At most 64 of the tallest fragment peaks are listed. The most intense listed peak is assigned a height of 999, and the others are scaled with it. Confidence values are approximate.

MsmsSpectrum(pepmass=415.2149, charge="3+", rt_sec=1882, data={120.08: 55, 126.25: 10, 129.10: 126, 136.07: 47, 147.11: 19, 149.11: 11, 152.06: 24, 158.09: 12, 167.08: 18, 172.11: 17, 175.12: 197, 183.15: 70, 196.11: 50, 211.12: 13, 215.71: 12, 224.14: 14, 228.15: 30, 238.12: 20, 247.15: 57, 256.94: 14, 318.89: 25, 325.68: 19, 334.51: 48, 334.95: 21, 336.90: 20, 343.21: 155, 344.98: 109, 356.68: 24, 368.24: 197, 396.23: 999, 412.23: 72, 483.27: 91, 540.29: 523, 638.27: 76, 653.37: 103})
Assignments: 158.09 [y1-NH3], 172.11 [y3^2], 175.12 [y1], 211.12 [b2-NH3], 228.15 [b2], 247.15 [b5^2], 343.21 [y3], 368.24 [a4], 396.23 [b4], 412.23 [y4-H3PO4], 483.27 [y5-H3PO4], 540.29 [y6-H3PO4], 638.27 [y6], 653.37 [y7-H3PO4]
Possible identities:
- RAPAPLGAS[+79.9663]PAR: almost certain
Mods: phosphorylation on S9; Calculated mass: 1242.6234 Da; Mass error: -0.4 ppm; Intensity explained: 77%; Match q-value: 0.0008; Taxon: Homo sapiens; Measured neutral mass: 1242.623 Da; Order not shown by the fragments: R1-A2, P3-A4, G7-S9, P10-A11

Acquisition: Species: Homo sapiens. Urea lysis, trypsin digestion, Oasis HLB desalting, TiO2 phosphopeptide enrichment; LC-MS/MS on Dionex UltiMate 3000 with Q Exactive Plus, 60 min gradient, data-dependent HCD acquisition. Sample conditions: material: cancer cell line. The protein sample was treated with trypsin for digestion. Instrument of acquisition: Q Exactive Plus.